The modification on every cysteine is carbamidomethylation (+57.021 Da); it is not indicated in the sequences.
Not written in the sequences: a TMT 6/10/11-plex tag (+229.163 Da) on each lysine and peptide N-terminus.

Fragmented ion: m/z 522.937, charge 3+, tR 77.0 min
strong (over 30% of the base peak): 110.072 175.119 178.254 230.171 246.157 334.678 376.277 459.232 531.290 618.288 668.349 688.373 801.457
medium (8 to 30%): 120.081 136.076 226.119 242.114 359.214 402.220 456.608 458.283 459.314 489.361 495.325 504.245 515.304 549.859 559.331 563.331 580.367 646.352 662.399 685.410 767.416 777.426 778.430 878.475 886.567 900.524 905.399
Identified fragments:
- 120.081: imm(F)
- 175.119: y1
- 230.171: intact tag
- 504.245: b2
- 563.331: y4
- 618.288: b3
- 662.399: y5
- 777.426: y6
- 878.475: y7
- 905.399: b6
Peptide: CNNATDVQIFR
Posterior probability: 99%
Modified residues: only the fixed ones | Intensity explained: 20% | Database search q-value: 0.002 | Protein match: Transcriptional regulator, AbrB family (Dhaf_0065, B8FY29) | Protein's organism: Desulfitobacterium hafniense

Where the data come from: Sample species: Desulfitobacterium hafniense DCB-2. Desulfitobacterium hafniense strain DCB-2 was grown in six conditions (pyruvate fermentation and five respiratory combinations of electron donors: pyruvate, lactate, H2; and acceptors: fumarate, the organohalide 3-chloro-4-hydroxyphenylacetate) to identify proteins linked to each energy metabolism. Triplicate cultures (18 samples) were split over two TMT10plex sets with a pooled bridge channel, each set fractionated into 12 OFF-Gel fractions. The protein sample was treated with trypsin for digestion. Instrument used: Orbitrap Fusion Lumos. Fragmentation used: HCD.